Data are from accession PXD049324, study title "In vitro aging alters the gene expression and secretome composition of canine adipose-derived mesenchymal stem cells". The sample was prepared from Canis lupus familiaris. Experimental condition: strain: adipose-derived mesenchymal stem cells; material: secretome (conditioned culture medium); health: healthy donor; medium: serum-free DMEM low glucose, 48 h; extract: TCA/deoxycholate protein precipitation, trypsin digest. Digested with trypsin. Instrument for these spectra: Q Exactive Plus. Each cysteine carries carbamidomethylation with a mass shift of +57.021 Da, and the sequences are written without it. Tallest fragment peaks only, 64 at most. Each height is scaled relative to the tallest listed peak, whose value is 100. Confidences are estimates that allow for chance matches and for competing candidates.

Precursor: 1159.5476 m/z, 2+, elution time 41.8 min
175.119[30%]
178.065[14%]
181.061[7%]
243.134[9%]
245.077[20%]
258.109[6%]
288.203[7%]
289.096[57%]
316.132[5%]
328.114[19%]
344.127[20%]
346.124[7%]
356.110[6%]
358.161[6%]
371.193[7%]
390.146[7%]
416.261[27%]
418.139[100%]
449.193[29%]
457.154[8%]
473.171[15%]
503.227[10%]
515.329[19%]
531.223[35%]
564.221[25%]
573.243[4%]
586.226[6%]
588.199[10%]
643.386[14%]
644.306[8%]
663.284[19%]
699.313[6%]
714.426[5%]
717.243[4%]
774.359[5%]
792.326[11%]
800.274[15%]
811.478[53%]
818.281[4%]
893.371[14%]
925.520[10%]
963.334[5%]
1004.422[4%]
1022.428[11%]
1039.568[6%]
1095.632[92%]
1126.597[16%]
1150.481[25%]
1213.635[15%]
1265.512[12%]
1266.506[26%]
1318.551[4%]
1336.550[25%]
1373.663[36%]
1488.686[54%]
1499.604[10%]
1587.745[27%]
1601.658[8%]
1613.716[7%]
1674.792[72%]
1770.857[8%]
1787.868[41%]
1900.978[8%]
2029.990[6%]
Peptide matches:
1) CQEILSVDCSSNNPAQVQLR (prob. 0.99)
Modified residues: only the fixed ones
Monoisotopic mass: 2317.0791 Da
Matched intensity: 57%
Cleavages seen: 18 of 19
Species: Canis lupus
Neutral mass: 2317.081 Da
Order not fixed by the main ion series: C1-Q2
Explained peaks:
175.12,y1+
243.13,internal EI
258.11,internal QE
288.20,y2+
289.10,b2+
371.19,internal QEI
390.15,a3+
416.26,y3+
418.14,b3+
503.23,a4+
515.33,y4+
531.22,b4+
643.39,y5+
644.31,b5+
714.43,y6+
811.48,y7+
925.52,y8+
1039.57,y9+
1126.60,y10+
1213.64,y11+
1373.66,y12+
1488.69,y13+
1587.75,y14+
1674.79,y15+
1770.86,y16-NH3+
1787.87,y16+
2029.99,y18+